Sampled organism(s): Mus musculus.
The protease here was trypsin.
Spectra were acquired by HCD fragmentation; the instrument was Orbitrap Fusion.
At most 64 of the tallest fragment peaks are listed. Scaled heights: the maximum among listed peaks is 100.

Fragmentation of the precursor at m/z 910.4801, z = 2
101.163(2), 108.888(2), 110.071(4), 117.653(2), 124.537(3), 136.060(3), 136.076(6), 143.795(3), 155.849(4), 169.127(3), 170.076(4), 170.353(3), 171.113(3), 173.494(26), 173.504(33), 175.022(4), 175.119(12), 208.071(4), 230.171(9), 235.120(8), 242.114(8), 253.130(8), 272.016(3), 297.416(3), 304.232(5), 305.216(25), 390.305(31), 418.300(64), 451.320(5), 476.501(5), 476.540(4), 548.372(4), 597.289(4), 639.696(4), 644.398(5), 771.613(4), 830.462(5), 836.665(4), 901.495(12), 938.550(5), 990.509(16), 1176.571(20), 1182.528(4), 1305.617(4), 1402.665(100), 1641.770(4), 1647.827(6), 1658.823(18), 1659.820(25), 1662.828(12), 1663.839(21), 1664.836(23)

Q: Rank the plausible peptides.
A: [TMTpro]-LPEGEALQC[Carbamidomethyl]LTER
Certainty: very high

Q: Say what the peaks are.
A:
175.119: y1
990.509: y8
1176.571: y10
1305.617: y11
1402.665: y12
418.300: b1
644.398: b3
830.462: b5
901.495: b6
390.305: a1
597.289: int. PEGEAL
305.216: cleaved tag